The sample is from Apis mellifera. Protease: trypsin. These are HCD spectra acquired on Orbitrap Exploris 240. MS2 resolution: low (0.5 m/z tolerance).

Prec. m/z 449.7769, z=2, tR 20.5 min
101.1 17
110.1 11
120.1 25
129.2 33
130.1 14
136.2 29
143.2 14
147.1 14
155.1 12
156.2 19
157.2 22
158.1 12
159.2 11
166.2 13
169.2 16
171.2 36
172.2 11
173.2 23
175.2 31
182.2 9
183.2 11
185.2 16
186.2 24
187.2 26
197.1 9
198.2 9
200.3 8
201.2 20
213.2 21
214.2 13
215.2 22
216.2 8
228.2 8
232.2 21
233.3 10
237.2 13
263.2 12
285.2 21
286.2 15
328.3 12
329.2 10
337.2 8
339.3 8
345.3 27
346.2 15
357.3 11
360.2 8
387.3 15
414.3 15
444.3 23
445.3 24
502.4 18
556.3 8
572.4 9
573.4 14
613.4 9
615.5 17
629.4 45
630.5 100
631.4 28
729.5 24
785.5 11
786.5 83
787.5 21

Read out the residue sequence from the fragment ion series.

The precursor m/z of 449.7769 at charge 2+ translates to a neutral mass of 897.539 Da.

Start at 19.018 (water plus a proton) and follow the y series from the C-terminus:
y1 175.2: +156.2 = R
y2 232.2: +57.0 = G
y3 345.3: +113.1 = L/I
y4 444.3: +99.0 = V
y5 572.4: +128.1 = K/Q
y6 629.4: +57.0 = G
y? 785.5: +156.1 = tentatively R, or G + V, order unknown
Step from the last y ion to MH+: 113.0 = L/I

So far the sequence reads L[156.1 Da]G(K/Q)VLGR, with masses in place of the unread parts. L is written for L/I.

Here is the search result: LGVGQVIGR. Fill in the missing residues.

Gap 156.1 -> GV (156.090)
Calculated mass 897.540 Da; observed 897.539 Da.

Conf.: 0.99
Interpreted peaks: 175.2 -> y1+ | 232.2 -> y2+ | 345.3 -> y3+ | 444.3 -> y4+ | 572.4 -> y5+ | 629.4 -> y6+ | 785.5 -> y8+ | 171.2 -> b2+ | 157.2 -> y1-H2O+ | 215.2 -> y2-NH3+ | 328.3 -> y3-NH3+ | 143.2 -> a2+